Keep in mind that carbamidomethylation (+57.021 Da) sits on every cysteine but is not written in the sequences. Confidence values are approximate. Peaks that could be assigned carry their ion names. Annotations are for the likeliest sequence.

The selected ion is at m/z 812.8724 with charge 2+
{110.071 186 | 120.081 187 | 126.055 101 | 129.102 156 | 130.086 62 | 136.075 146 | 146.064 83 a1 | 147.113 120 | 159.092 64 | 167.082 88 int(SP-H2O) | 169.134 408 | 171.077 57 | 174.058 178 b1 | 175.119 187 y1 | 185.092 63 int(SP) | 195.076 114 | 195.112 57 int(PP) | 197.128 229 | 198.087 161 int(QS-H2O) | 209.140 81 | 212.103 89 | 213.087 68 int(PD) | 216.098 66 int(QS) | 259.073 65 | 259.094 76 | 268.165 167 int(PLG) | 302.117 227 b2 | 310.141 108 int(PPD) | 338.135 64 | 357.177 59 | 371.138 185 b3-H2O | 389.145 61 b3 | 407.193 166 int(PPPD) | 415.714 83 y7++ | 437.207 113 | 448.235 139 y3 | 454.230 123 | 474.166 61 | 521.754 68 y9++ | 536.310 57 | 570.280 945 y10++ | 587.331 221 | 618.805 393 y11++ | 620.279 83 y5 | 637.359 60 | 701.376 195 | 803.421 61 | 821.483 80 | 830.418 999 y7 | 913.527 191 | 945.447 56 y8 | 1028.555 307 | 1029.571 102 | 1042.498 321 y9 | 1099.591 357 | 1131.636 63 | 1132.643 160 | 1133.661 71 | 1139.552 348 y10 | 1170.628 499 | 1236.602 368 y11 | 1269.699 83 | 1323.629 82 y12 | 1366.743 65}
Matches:
1) (ac)-MQSPPPDPLGDCLR, probability 99%
Formula: C68H109N19O23S2; Monoisotopic mass: 1623.7385 Da; Error: -5.1 ppm; Backbone bonds with an ion: 10 of 13; Protein match: Transmembrane protein 120A (Tmem120a, Q8C1E7); Position in protein: 1-14; Protein's organism: Mus musculus; Observed mass: 1623.730 Da; Stretches of unproven order: P8-L9, G10-D11, C12-L13

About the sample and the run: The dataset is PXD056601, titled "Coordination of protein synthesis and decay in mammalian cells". Taxonomy: Mus musculus. Cleavage enzyme: trypsin. MS/MS on Orbitrap Exploris 480, fragmentation by HCD.